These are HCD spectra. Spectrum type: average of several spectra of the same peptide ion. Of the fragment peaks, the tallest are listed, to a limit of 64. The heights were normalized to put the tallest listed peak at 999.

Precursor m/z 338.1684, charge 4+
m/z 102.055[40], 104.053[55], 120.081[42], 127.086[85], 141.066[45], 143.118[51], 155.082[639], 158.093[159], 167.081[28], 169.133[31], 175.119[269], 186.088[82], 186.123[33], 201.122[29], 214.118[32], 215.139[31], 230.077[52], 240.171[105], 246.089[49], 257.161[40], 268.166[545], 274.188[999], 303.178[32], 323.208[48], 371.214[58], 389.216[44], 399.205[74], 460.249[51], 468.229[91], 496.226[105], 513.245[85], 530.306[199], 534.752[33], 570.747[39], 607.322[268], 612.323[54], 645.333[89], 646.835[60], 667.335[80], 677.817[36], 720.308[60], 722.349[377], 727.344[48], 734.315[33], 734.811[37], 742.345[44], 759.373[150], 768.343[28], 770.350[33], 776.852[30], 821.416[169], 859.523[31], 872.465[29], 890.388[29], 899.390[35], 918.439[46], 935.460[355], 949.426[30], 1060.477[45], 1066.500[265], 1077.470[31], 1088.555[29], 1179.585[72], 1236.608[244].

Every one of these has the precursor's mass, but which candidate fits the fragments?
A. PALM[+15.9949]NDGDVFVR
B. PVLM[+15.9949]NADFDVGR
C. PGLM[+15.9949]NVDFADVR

Pick C, PGLM[+15.9949]NVDFADVR. Ion matches (b and y): 3 for A, 1 for B and 11 for C.

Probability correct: 99%
Ion assignments: 175.119 y1, 274.188 y2, 389.216 y3, 460.249 y4, 607.322 y5, 722.349 y6, 821.416 y7, 935.460 y8, 468.229 y8++, 155.082 b2, 268.166 b3, 158.093 y1-NH3, 257.161 y2-NH3, 918.439 y8-NH3, 127.086 a2, 240.171 a3, 186.123 int(NV-CO), 214.118 int(NV), 104.053 M immonium, 120.081 F immonium